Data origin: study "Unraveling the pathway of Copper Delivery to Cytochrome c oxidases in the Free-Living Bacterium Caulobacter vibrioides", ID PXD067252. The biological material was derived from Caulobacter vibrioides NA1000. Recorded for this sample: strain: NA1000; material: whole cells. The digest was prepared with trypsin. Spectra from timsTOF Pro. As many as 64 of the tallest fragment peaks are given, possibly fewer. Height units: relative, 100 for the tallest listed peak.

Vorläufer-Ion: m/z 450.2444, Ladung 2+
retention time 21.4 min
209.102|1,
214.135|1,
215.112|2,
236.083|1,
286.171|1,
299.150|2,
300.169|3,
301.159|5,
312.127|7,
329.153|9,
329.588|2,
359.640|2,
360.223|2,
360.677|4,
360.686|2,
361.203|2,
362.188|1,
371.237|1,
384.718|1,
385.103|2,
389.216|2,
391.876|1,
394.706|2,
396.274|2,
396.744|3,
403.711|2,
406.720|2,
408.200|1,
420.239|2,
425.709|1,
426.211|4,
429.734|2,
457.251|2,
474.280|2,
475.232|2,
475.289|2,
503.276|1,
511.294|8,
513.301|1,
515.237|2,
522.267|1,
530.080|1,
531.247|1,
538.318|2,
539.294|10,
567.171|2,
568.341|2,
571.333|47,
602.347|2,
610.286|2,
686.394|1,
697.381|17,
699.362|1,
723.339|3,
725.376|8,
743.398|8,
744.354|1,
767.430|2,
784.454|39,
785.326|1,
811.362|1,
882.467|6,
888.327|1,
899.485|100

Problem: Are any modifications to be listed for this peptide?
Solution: The answer is no.

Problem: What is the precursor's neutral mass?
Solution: 898.474 Da, obtained as 2 × (m/z − 1.00728).

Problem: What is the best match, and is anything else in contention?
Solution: DGRPIWR, very high

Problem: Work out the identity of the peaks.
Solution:
ion	m/z
y2	361.203
y3	474.280
y4	571.333
y4²⁺	286.171
y6	784.454
b3	329.153
b4	426.211
b5	539.294
b6	725.376
y3-NH3	457.251
y6-NH3	767.430
b3-NH3	312.127
b4-H2O	408.200
b5-NH3	522.267
a3	301.159
a5	511.294
a6	697.381
precursor	899.485

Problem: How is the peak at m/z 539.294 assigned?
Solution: The ion b5 gives the peak at m/z 539.294; it corresponds to the first 5 residues (DGRPI), charge 1+.

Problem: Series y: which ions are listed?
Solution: y2, y3, y4 and y6.

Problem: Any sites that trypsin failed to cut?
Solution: No missed sites.

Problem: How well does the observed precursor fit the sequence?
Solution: The theoretical value, m/z 450.2459, yields a relative error of -3.4 ppm.